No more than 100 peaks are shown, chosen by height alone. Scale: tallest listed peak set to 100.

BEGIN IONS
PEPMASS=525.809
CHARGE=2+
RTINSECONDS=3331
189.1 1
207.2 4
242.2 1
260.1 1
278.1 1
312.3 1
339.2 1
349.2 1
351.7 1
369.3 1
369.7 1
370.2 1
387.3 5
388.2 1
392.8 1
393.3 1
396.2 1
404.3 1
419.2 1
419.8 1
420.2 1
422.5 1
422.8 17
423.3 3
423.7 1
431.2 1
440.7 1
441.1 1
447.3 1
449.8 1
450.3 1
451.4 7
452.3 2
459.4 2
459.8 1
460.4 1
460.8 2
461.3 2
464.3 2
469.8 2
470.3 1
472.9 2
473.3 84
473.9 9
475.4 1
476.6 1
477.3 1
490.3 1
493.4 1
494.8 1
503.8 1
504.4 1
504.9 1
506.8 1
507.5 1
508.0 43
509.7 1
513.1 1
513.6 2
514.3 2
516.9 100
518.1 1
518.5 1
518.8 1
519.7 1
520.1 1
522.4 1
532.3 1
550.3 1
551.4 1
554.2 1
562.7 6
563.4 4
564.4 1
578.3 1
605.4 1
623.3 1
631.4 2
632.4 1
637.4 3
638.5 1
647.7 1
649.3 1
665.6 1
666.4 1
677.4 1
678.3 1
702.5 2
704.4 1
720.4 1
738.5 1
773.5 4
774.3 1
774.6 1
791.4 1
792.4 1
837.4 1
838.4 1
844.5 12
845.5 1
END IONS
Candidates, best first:
1. [TMTpro]-VGAVAAATS: almost certain, 99%
PTMs: a TMTpro tag on the N-terminus
Calculated mass: 1049.6042 Da
Matched intensity: 34%
Backbone bonds with an ion: 3 of 8
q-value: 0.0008
Organism: Homo sapiens
What each peak is: 207.2 (y2), 514.3 (b3-H2O), 516.9 (precursor-H2O^2+), 702.5 (b5), 773.5 (b6), 844.5 (b7), 845.5 (b7 isotope)

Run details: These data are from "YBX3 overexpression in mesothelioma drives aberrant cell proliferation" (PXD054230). The sample comes from Homo sapiens. The sample: material: cultured cells; mixed conditions: mesothelioma patient-derived cell lines 7T, 8T, 13T and healthy primary control cells. Peptides were produced with trypsin as the protease. MS/MS on Orbitrap Fusion Lumos, fragmentation by CID. The fragment scans are low resolution (about ±0.5 m/z).